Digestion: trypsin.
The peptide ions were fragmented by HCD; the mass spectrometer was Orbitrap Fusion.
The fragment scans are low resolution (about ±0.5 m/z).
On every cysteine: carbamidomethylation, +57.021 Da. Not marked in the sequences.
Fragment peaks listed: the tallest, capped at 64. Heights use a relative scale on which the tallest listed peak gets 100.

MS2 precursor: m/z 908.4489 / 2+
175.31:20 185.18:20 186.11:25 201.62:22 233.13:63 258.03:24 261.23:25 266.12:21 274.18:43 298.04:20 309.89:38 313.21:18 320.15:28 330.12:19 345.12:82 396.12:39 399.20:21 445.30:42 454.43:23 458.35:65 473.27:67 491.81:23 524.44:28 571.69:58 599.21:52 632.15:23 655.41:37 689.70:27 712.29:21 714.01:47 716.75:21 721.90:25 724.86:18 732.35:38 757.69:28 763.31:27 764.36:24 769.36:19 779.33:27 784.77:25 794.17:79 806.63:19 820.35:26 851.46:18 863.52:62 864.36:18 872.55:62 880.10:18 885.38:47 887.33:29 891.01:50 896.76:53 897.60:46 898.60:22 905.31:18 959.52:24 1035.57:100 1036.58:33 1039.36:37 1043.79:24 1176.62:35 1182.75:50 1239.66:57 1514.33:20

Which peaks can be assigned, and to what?
175.31: y1 +R, 274.18: y2 +V, 345.12: y3 +A, 458.35: y4 +L, 872.55: y8, 1035.57: y9 +Y, 1182.75: y10 +F, 1239.66: y11 +G, 794.17: y14(2+) +PYS, 473.27: b4-NH3, 763.31: b7-H2O, 1036.58: y9 M+1

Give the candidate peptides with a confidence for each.
QTPYSGFYDDALLAVR
Match confidence: 99%

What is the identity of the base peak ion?
It is y9 at m/z 1035.57: the last 9 residues (YDDALLAVR), charge 1+.

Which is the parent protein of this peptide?
DUF3618 domain-containing protein (BK022_06145, A0A1S1PBI9), residues 45 to 60.

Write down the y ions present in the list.
y1, y2, y3, y4, y8, y9, y10, y11 and y14.